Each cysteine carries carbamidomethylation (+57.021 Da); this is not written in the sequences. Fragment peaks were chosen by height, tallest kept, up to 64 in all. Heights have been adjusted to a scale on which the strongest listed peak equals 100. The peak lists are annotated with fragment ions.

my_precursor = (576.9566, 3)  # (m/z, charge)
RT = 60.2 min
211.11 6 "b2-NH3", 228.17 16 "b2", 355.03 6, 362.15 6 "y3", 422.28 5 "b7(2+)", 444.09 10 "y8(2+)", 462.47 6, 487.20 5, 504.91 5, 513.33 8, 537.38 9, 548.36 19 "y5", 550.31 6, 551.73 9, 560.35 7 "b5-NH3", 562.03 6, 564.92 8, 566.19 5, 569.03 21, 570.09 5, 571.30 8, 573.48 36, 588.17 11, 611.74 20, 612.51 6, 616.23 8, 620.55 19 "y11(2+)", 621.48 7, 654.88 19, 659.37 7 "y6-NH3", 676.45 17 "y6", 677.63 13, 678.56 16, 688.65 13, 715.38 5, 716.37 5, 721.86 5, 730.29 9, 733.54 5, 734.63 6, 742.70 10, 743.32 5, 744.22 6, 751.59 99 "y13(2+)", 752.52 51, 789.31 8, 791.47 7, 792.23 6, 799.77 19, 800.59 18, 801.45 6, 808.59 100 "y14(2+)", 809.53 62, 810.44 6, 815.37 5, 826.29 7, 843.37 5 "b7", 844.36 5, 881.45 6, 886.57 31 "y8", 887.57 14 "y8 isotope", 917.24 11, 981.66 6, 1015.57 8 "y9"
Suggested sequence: INFDSHEPLQSVTNK (0.99)
Modified residues: none; Elemental formula: C75H117N21O26; Theoretical neutral mass: 1727.8479 Da; Mass error: +0.1 ppm; Matched intensity: 41%; Backbone bonds with an ion: 8 of 14; Measured neutral mass: 1727.848 Da

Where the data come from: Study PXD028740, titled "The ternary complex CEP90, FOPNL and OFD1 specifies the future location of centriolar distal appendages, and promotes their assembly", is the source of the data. The sample was sourced from Homo sapiens. The sample: strain: HEK293 Flp-In T-REx; material: centrosome-nucleus complexes; extract: streptavidin pull-down (BioID). The peptides result from digestion with trypsin. MS/MS on Orbitrap Fusion, fragmentation by CID. Fragment m/z values are accurate only to about 0.5.